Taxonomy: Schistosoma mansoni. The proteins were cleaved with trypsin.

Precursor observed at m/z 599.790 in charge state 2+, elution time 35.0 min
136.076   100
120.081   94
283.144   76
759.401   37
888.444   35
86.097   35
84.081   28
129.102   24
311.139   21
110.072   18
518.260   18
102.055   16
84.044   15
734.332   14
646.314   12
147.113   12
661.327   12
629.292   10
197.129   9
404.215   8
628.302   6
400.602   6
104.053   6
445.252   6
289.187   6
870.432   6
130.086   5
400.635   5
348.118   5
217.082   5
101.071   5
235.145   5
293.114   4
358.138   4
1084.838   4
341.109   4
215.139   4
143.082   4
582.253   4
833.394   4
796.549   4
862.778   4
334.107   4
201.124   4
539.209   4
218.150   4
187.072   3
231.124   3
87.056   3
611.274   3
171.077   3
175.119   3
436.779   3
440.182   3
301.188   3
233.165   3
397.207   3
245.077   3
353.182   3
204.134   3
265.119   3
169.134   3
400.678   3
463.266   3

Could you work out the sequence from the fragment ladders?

The precursor's neutral mass is 1197.565 Da, given m/z 599.790 and charge 2+.

y ladder as read from the C-terminus, with water plus a proton (19.018) as the base:
y1 147.113: +128.095 = K
y2 218.150: +71.037 = A
y3 289.187: +71.037 = A
y4 404.215: +115.028 = D
y5 518.260: +114.045 = N
y6 646.314: +128.054 = Q
y7 759.401: +113.087 = L/I
y8 888.444: +129.043 = E
Mass difference, last y ion to MH+: 310.13 = possibly F + Y

b series read N-terminus first; origin at a proton (1.007):
b2 311.139: +310.132 = possibly F + Y
b3 440.182: +129.043 = E

Partial sequence: (310.132 Da)ELQNDAAK. Leu and Ile weigh the same, so both are written L.

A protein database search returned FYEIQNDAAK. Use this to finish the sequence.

FY accounts for the 310.132 gap (calc. 310.132).
Its calculated mass is 1197.567 Da, and the precursor gives 1197.565.

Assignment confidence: secure, 99%
Fragment annotation: 147.11 y1; 218.15 y2; 289.19 y3; 404.22 y4; 518.26 y5; 646.31 y6; 759.40 y7; 888.44 y8; 311.14 b2; 440.18 b3; 129.10 y1-18; 130.09 y1-17; 201.12 y2-17; 628.30 y6-18; 629.29 y6-17; 870.43 y8-18; 283.14 a2; 143.08 int(AA); 187.07 int(DA); 265.12 int(YE-28); 293.11 int(YE); 358.14 int(QND); 84.04 immonium E-18; 84.08 immonium K-17; 86.10 immonium L/I; 87.06 immonium N; 101.07 immonium Q; 102.06 immonium E; 120.08 immonium F; 136.08 immonium Y